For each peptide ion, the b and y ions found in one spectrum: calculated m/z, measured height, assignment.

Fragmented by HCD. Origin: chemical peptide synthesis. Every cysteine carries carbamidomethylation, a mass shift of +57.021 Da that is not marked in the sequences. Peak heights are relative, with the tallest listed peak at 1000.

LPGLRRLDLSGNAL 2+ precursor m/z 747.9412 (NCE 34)
132.102; 42 "y1",
203.139; 83 "y2",
211.144; 42 "b2",
268.166; 61 "b3",
317.182; 14 "y3",
374.203; 11 "y4",
381.250; 14 "b4",
403.772; 15 "b7++",
461.285; 978 "b8++",
517.827; 41 "b9++",
537.351; 21 "b5",
557.820; 14 "y10++",
561.343; 41 "b10++",
574.320; 42 "y6",
589.854; 52 "b11++",
614.362; 26 "y11++",
642.873; 55 "y12++",
646.875; 183 "b12++",
682.394; 155 "b13++",
691.399; 1000 "y13++",
693.452; 27 "b6",
806.536; 7 "b7",
921.563; 55 "b8",
958.532; 26 "y9",
1178.700; 7 "b11",
1284.738; 7 "y12"

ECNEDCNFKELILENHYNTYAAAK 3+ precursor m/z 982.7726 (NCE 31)
147.113; 844 "y1",
218.150; 1000 "y2",
289.187; 672 "y3",
290.081; 684 "b2",
360.224; 521 "y4",
404.123; 233 "b3",
519.754; 423 "y9++",
523.287; 179 "y5",
533.166; 111 "b4",
576.775; 287 "y10++",
624.335; 133 "y6",
641.297; 194 "y11++",
648.193; 138 "b5",
663.740; 173 "b10++",
697.839; 474 "y12++",
720.282; 79 "b11++",
738.378; 495 "y7",
754.381; 180 "y13++",
776.824; 53 "b12++",
810.923; 126 "y14++",
875.444; 182 "y15++",
901.441; 840 "y8",
922.267; 41 "b7",
939.491; 214 "y16++",
1013.026; 147 "y17++",
1023.438; 69 "b16++",
1038.500; 339 "y9",
1069.335; 109 "b8",
1150.062; 241 "y19++",
1152.543; 407 "y10",
1161.991; 66 "b18++",
1207.576; 268 "y20++",
1212.515; 70 "b19++",
1272.097; 137 "y21++",
1281.586; 447 "y11",
1326.473; 86 "b10",
1329.119; 201 "y22++",
1365.084; 63 "b22++",
1394.670; 413 "y12",
1400.603; 55 "b23++",
1439.557; 131 "b11",
1507.754; 140 "y13",
1552.641; 87 "b12",
1620.838; 70 "y14"

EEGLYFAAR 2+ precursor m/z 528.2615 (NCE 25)
175.119; 44 "y1",
246.156; 82 "y2",
259.092; 114 "b2",
314.166; 73 "y5++",
316.114; 79 "b3",
317.193; 259 "y3",
370.708; 14 "y6++",
399.219; 11 "y7++",
429.198; 28 "b4",
463.740; 4 "y8++",
464.262; 667 "y4",
592.261; 11 "b5",
627.325; 1000 "y5",
739.330; 2 "b6",
740.409; 55 "y6",
797.430; 424 "y7",
926.473; 18 "y8"

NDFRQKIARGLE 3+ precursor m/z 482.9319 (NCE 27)
148.060; 178 "y1",
230.077; 162 "b2",
261.145; 8 "y2",
329.698; 101 "y6++",
331.156; 24 "b5++",
377.146; 21 "b3",
393.745; 41 "y7++",
395.204; 89 "b6++",
451.746; 230 "b7++",
457.775; 11 "y8++",
474.267; 63 "y4",
533.247; 29 "b4",
535.825; 165 "y9++",
545.304; 931 "y5",
565.315; 16 "b9++",
593.826; 26 "b10++",
609.359; 1000 "y10++",
650.368; 224 "b11++",
658.388; 784 "y6",
661.305; 119 "b5",
666.873; 824 "y11++",
786.483; 41 "y7",
789.400; 153 "b6",
914.542; 12 "y8"